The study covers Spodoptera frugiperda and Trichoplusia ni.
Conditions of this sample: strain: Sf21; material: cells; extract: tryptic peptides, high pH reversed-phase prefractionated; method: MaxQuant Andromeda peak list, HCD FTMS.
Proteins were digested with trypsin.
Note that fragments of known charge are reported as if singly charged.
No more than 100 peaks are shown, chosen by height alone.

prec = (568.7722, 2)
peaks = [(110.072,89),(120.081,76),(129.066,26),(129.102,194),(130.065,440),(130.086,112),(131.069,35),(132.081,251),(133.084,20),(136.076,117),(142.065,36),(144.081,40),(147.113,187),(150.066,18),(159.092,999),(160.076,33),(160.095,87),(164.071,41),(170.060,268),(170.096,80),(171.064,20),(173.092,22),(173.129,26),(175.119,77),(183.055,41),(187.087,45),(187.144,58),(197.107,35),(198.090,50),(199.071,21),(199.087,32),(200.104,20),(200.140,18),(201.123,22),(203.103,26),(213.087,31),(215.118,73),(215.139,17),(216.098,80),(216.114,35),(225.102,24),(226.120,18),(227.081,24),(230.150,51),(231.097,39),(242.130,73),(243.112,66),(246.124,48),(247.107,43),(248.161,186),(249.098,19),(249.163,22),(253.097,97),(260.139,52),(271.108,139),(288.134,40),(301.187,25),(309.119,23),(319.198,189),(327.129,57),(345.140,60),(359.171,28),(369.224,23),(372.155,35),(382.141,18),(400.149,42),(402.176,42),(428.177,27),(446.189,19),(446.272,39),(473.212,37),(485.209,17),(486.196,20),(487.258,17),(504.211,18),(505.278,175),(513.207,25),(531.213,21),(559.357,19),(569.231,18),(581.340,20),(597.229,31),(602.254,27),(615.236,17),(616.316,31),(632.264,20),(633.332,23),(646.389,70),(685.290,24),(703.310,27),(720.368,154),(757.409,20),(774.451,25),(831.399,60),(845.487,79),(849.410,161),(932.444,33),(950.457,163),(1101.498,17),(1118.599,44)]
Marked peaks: 147.113 [y1] | 248.161 [y2] | 319.198 [y3] | 505.278 [y4] | 633.332 [y5] | 720.368 [y6] | 849.410 [y7] | 950.457 [y8] | 288.134 [b2] | 504.211 [b4] | 632.264 [b5] | 129.102 [y1-H2O] | 130.086 [y1-NH3] | 230.150 [y2-H2O] | 301.187 [y3-H2O] | 831.399 [y7-H2O] | 932.444 [y8-H2O] | 486.196 [b4-H2O] | 615.236 [b5-NH3] | 260.139 [a2] | 173.092 [int. AT] | 203.103 [int. TE-CO] | 213.087 [int. TE-H2O] | 216.098 [int. SQ] | 231.097 [int. TE] | 327.129 [int. ESQ-H2O] | 345.140 [int. ESQ] | 359.171 [int. WAT] | 402.176 [int. SQW] | 446.189 [int. TESQ] | 473.212 [int. SQWA] | 159.092 [immonium W] | 160.095 [immonium W iso1] | 249.163 [y2 iso1]
Interpretation: WTESQWATK, almost certain, 99%
PTMs: none
Calculated monoisotopic mass: 1135.5298 Da
Mass error: +0.0 ppm
Explained intensity: 50%
Order not shown by the fragments: none